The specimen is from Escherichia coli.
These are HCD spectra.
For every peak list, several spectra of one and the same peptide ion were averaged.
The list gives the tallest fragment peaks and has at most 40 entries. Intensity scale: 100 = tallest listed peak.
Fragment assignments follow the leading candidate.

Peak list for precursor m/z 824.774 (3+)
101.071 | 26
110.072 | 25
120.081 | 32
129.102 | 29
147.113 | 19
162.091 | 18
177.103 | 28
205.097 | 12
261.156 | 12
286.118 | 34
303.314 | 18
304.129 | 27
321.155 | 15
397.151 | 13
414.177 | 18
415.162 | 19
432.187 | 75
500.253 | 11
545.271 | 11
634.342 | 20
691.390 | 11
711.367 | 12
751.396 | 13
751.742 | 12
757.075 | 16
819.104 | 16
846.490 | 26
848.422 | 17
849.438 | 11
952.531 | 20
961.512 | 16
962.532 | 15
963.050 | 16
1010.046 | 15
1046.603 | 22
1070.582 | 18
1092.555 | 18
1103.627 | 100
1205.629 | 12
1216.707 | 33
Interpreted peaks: 147.113 y1 +K, 261.156 y2 +N, 711.367 y6, 848.422 y7 +H, 961.512 y8 +I, 1092.555 y9 +M, 1205.629 y10 +L, 1070.582 y18^2+, 205.097 b2 +GF, 634.342 b11^2+, 129.102 y1-18, 177.103 a2, 819.104 prec-17^3+, 101.071 Q immonium, 110.072 H immonium, 120.081 F immonium, 849.438 y7 isotope
Candidate: GFQSEVKQLLHLMIHSLYSNK
P(correct): 0.99
Modified residues: none
Theoretical neutral mass: 2471.2995 Da
Cleavages seen: 9 of 20
Organism: Escherichia coli
Order not shown by the fragments: G1-F2, S4-H11, S16-S19